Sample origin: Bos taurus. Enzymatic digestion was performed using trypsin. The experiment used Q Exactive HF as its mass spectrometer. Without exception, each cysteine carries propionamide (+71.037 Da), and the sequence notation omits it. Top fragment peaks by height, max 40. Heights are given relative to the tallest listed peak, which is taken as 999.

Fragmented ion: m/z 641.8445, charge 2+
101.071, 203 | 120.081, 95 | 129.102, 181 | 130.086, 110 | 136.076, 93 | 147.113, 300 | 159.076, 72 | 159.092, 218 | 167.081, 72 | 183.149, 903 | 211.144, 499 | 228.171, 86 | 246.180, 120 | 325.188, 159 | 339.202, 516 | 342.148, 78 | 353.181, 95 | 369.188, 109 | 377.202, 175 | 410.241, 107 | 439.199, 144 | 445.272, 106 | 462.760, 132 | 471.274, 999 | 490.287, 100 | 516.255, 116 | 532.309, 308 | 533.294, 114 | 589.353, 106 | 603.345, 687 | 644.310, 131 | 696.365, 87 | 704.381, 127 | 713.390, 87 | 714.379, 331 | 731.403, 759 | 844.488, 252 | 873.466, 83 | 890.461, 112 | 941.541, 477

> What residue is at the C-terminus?
Lysine, written K.

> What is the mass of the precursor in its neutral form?
1281.674 Da, where the mass equals 2 times (m/z − 1.00728).

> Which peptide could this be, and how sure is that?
{"(pyro)-QMVPLQASAQVK": 0.99}

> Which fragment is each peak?
471.27 = y9 2+ | 183.15 = internal-PL-CO | 731.40 = y7 | 603.35 = y6 | 339.20 = internal-PLQ | 211.14 = internal-PL | 941.54 = y9 | 714.38 = y7-NH3 | 532.31 = y5 | 147.11 = y1 | 844.49 = y8 | 101.07 = Q immonium | 129.10 = y1-H2O | 439.20 = b4 | 462.76 = y9-NH3 2+ | 246.18 = y2 | 130.09 = y1-NH3 | 410.24 = internal-PLQA | 445.27 = y4 | 713.39 = y7-H2O | 228.17 = y2-H2O | 342.15 = b3 | 159.08 = internal-AS
Probably mixed in: RPDFQTTGQWDVITEK (3+), giving 369.19 = b3 | 377.20 = y3 | 490.29 = y4 | 516.26 = b4 | 589.35 = y5 | 644.31 = b5 | 704.38 = y6 | 890.46 = y7